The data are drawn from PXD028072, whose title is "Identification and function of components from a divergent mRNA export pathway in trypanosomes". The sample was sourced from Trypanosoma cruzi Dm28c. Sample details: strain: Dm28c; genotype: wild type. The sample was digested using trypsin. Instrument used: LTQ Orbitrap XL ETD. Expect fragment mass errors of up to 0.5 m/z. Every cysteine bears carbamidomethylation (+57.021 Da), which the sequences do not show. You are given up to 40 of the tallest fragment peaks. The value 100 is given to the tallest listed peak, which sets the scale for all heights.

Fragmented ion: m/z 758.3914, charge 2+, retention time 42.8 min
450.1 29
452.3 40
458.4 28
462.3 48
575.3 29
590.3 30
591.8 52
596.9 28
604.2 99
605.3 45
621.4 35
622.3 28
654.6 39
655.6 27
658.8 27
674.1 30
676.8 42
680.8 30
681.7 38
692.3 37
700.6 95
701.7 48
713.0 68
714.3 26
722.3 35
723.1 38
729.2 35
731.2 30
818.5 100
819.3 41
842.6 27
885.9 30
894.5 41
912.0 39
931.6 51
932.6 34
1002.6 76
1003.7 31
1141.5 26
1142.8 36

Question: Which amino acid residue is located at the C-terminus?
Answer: R, arginine.

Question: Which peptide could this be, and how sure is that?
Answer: LSAGNAAIDQLSAER
Estimated probability: 99%

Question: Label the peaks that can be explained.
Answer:
y4 462.3
y5 575.3
y7 818.5
y8 931.6
y8 iso1 932.6
y9 1002.6
y9 iso1 1003.7
b12 1141.5

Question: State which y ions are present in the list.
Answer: y4, y5, y7, y8 and y9.